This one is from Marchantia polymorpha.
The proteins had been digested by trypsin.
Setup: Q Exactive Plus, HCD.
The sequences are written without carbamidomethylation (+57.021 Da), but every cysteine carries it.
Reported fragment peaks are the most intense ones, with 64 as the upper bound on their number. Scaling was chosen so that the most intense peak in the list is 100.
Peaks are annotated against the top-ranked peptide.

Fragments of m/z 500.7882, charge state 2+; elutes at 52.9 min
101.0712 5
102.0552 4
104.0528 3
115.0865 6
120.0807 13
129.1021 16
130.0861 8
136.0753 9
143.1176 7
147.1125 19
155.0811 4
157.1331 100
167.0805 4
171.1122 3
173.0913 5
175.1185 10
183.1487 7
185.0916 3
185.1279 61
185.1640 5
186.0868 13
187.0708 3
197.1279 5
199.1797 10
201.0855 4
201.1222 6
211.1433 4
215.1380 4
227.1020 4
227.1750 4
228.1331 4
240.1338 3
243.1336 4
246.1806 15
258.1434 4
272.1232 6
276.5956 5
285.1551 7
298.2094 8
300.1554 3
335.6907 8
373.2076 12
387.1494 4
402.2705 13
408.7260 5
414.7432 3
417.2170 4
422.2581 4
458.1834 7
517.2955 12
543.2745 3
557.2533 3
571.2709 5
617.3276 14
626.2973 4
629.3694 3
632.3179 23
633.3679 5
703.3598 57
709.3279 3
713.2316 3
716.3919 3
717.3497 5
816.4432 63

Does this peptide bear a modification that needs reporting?
No, nothing to report.

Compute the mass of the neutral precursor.
999.562 Da [(m/z − 1.00728) × 2].

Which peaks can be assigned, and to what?
147.1125 -> y1 +K; 246.1806 -> y2 +V; 402.2705 -> y4 +GV; 517.2955 -> y5 +D; 632.3179 -> y6 +D; 703.3598 -> y7 +A; 816.4432 -> y8 +L; 408.7260 -> y8 2+; 185.1279 -> b2 +AL; 298.2094 -> b3 +L; 129.1021 -> y1-H2O; 130.0861 -> y1-NH3; 157.1331 -> a2; 187.0708 -> internal AD; 199.1797 -> internal LL-CO; 227.1750 -> internal LL; 272.1232 -> internal DGV; 300.1554 -> internal LAD; 387.1494 -> internal DDGV

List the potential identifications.
ALLADDGVVK
Posterior probability: 99%

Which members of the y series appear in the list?
y1, y2, y4, y5, y6, y7 and y8.

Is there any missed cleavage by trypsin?
No missed cleavages.

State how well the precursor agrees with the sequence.
The m/z should be 500.7873 in theory, so the error is +1.8 ppm.

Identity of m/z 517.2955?
Peak m/z 517.2955 -> y5: the last 5 residues (DGVVK), charge 1+.